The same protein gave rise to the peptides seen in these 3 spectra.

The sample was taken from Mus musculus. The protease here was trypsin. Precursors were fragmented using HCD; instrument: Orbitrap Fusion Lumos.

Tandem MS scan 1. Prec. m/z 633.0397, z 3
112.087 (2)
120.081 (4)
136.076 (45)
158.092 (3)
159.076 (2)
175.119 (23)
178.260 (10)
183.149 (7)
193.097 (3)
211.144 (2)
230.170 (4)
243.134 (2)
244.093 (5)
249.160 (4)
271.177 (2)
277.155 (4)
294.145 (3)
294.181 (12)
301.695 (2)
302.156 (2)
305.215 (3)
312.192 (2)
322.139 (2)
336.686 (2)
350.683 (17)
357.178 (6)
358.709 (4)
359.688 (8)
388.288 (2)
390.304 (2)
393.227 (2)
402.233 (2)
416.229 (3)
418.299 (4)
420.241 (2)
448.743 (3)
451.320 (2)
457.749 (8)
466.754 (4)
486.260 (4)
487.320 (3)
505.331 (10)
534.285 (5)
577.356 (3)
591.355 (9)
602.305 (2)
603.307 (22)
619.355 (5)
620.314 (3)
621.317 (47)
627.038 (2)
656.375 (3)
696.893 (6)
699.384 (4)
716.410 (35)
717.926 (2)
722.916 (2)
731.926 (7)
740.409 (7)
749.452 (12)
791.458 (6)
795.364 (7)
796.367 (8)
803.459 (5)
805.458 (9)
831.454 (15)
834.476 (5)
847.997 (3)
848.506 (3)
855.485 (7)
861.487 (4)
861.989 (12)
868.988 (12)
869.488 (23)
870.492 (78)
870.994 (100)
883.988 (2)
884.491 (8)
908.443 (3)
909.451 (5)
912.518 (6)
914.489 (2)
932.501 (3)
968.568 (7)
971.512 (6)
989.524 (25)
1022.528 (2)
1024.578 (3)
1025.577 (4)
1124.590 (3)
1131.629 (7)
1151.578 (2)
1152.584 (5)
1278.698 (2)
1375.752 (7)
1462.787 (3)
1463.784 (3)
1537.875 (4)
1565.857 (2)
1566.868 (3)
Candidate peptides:
  (tmtpro)-LSPFYLRPPSFLR (secure)
Annotation: 112.087 = immonium R-NH3; 120.081 = immonium F; 136.076 = immonium Y; 158.092 = y1-NH3; 175.119 = y1; 271.177 = y2-NH3; 305.215 = tag ion; 358.709 = y6++; 390.304 = a1; 418.299 = b1; 487.320 = b2-H2O; 505.331 = b2; 591.355 = b7++; 619.355 = y5; 627.038 = precursor-H2O+++; 696.893 = y11++; 699.384 = y6-NH3; 716.410 = y6; 722.916 = b10-H2O++; 731.926 = b10++; 740.409 = y12++; 749.452 = b4; 805.458 = b11++; 855.485 = y7-NH3; 912.518 = b5; 968.568 = y8-NH3; 1131.629 = y9-NH3; 1278.698 = y10-NH3; 1375.752 = y11-NH3; 1462.787 = y12-NH3; 1463.784 = y12-NH3 iso1

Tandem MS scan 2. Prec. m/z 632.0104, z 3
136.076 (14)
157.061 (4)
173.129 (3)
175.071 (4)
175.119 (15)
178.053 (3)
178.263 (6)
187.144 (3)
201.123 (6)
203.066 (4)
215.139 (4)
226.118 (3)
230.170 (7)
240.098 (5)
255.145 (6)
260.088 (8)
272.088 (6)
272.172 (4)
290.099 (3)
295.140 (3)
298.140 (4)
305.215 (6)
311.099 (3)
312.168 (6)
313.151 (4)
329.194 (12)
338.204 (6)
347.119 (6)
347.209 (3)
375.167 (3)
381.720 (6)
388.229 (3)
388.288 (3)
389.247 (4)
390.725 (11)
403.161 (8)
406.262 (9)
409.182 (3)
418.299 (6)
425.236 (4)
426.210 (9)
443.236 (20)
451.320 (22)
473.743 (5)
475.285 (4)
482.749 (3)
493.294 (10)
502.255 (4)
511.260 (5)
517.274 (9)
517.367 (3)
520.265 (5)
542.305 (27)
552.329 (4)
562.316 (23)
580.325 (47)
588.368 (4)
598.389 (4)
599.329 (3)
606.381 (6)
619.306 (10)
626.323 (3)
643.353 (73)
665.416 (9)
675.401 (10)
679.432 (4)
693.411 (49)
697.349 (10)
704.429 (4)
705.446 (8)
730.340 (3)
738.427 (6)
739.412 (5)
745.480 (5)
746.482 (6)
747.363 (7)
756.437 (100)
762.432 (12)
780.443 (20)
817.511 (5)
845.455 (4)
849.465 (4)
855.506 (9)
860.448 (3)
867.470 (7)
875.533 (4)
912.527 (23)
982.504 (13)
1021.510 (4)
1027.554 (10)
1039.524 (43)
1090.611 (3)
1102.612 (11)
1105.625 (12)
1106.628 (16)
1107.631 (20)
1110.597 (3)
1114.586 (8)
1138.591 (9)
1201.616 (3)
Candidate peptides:
  (tmtpro)-TSSLSSDGVLTVNGPR (secure)
Annotation: 157.061 = internal SS-H2O; 173.129 = internal SL-CO; 175.071 = internal SS; 175.119 = y1; 187.144 = internal LT-CO; 201.123 = internal SL; 203.066 = internal SD; 215.139 = internal LT; 255.145 = y2-NH3; 260.088 = internal SDG; 272.088 = internal SSD-H2O; 272.172 = y2; 290.099 = internal SSD; 305.215 = tag ion; 312.168 = y3-NH3; 329.194 = y3; 347.119 = internal SSDG; 406.262 = b1; 426.210 = y4-NH3; 443.236 = y4; 475.285 = b2-H2O; 493.294 = b2; 542.305 = y5; 552.329 = a3; 562.316 = b3-H2O; 580.325 = b3; 626.323 = y6-NH3; 643.353 = y6; 665.416 = a4; 675.401 = b4-H2O; 693.411 = b4; 738.427 = y7-H2O; 739.412 = y7-NH3; 756.437 = y7; 762.432 = b5-H2O; 780.443 = b5; 849.465 = b6-H2O; 855.506 = y8; 867.470 = b6; 912.527 = y9; 982.504 = b7; 1021.510 = b8-H2O; 1027.554 = y10; 1039.524 = b8; 1110.597 = a9; 1114.586 = y11; 1138.591 = b9; 1201.616 = y12

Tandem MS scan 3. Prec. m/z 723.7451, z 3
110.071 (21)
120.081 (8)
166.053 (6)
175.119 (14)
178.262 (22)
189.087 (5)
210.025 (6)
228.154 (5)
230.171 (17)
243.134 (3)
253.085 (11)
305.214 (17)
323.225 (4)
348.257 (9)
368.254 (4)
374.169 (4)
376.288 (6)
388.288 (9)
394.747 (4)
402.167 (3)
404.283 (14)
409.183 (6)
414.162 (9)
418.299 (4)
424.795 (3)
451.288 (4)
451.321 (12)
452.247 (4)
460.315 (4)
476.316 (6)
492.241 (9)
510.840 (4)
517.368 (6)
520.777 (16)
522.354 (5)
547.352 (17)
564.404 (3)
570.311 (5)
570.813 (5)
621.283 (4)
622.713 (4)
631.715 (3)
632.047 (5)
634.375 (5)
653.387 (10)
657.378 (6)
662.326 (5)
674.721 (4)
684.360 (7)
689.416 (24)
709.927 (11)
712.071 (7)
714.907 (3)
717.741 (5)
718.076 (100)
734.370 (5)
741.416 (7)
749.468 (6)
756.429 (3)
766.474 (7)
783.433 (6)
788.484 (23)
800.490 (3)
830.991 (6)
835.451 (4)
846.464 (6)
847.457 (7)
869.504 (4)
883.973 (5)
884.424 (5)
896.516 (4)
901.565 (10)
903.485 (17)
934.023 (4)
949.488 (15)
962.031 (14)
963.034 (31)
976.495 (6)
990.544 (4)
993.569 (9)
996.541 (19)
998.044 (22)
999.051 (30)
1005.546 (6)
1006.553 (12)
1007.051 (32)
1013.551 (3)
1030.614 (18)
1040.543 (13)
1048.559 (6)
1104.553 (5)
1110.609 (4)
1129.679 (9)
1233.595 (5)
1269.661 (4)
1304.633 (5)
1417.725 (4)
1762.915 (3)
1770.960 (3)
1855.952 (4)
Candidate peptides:
  (tmtpro)-VLGDVIEVHGK(tmtpro)HEE (secure)
Annotation: 110.071 = immonium H; 305.214 = tag ion; 376.288 = a1; 404.283 = b1; 414.162 = y3; 452.247 = y5++; 517.368 = b2; 520.777 = y6++; 570.311 = y7++; 570.813 = y7++ iso1; 689.416 = b4; 717.741 = precursor-H2O+++; 718.076 = precursor-NH3+++; 756.429 = internal GK(tmtpro)HE; 788.484 = b5; 846.464 = y4; 901.565 = b6; 903.485 = y5; 1030.614 = b7; 1040.543 = y6; 1129.679 = b8

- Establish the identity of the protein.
  Alpha-crystallin B chain (Cryab, P23927).

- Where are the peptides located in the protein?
  LSPFYLRPPSFLR (44-56), VLGDVIEVHGKHEE (93-106), TSSLSSDGVLTVNGPR (134-149).

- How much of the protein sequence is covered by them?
  25% of the protein: 43 of 175 residues.